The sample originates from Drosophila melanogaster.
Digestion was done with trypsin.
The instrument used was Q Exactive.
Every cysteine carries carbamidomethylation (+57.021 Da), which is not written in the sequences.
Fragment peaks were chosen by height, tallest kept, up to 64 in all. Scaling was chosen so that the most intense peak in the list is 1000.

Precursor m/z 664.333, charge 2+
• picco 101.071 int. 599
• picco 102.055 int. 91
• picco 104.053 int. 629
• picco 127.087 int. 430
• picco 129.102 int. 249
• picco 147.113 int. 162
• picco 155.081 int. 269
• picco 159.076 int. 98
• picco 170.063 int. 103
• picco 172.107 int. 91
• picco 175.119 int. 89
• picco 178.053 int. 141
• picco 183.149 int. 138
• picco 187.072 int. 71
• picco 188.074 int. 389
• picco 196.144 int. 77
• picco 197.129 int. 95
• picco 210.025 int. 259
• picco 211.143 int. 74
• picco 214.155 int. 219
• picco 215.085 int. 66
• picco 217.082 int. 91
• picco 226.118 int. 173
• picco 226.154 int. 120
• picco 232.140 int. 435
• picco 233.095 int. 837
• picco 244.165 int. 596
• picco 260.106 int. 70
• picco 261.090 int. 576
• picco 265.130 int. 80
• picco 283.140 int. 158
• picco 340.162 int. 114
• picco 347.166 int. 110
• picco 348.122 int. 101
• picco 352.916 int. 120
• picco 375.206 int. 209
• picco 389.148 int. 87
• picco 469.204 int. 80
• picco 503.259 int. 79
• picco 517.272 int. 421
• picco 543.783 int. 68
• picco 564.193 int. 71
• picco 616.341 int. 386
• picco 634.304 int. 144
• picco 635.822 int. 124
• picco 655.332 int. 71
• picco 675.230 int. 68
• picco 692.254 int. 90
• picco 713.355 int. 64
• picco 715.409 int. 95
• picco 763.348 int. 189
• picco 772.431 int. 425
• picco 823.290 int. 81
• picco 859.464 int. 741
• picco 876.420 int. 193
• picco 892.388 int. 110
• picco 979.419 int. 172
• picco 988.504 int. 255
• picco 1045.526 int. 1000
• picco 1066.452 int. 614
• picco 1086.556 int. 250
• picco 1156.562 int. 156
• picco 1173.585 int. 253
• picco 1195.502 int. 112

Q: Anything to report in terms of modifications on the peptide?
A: No, nothing to report.

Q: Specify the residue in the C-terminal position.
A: Arginine, written R.

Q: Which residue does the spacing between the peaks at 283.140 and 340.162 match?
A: Taking the difference yields 57.022, in agreement with glycine (G), residue mass 57.021.

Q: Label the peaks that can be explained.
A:
y1 +R: 175.119
y2 +G: 232.140
y3 +D: 347.166
y5 +GL: 517.272
y6 +V: 616.341
y7 +V: 715.409
y8 +G: 772.431
y9 +S: 859.464
y10 +E: 988.504
y11 +G: 1045.526
y12 +Q: 1173.585
y13(2+) +P: 635.822
b2 +GP: 155.081
b3 +Q: 283.140
b4 +G: 340.162
b5 +E: 469.204
y12-NH3: 1156.562
b3-H2O: 265.130
a2: 127.087
precursor-H2O(2+): 655.332
Q immonium: 101.071
E immonium: 102.055

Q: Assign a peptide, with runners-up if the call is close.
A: GPQGESGVVGLDGR
Conf.: very strong
Close rivals: none
Looks chimeric with: MESSEEMQMPK, 2+, precursor 663.77. Ions: y1 147.113, y2 244.165, b2 261.090, b3 348.122, y3 375.206, b5 564.193, y5 634.304, y6 763.348, y7 892.388, y8 979.419, y9 1066.452, y10 1195.502